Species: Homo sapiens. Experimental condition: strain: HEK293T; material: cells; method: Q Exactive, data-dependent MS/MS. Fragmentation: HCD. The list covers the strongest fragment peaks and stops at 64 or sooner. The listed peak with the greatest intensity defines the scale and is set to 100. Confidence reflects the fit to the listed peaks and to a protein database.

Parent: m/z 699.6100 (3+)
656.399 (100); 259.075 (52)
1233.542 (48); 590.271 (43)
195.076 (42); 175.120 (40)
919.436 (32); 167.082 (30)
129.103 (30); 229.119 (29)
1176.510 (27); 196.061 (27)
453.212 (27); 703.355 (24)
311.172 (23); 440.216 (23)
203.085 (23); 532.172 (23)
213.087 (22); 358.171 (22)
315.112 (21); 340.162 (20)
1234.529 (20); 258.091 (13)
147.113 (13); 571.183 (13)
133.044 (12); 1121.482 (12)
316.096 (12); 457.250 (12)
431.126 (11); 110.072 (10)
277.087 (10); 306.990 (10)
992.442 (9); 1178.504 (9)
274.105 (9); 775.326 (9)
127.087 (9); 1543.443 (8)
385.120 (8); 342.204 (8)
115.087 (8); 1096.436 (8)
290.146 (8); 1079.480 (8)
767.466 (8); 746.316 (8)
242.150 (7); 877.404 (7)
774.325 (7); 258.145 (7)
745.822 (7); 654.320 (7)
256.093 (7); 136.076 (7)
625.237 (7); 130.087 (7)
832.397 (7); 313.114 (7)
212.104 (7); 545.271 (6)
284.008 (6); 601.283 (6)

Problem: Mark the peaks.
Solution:
ion	m/z
y1 +R	175.120
y2 +D	290.146
y3 +Y	453.212
y4 +H	590.271
y5 +I	703.355
y6 +E	832.397
y7 +S	919.436
y9 +PC(cam)	1176.510
y10 +G	1233.542
y12^2 +PC(cam)	745.822
y13^2 +G	774.325
b2 +EM(ox)	277.087
b2-64	213.087
b2-18	259.075
b3-18	316.096
b4-18	431.126
b5-18	532.172
int. GDT-18	256.093
int. GDT	274.105
int. GPC(cam)	315.112
immonium H	110.072
immonium C(cam)	133.044
immonium Y	136.076

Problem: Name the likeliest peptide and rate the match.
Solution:
* EM(ox)GDTGPC(cam)GPC(cam)SEIHYDR, 0.99

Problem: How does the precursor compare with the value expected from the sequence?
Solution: The m/z should be 699.6084 in theory, so the error is +2.3 ppm.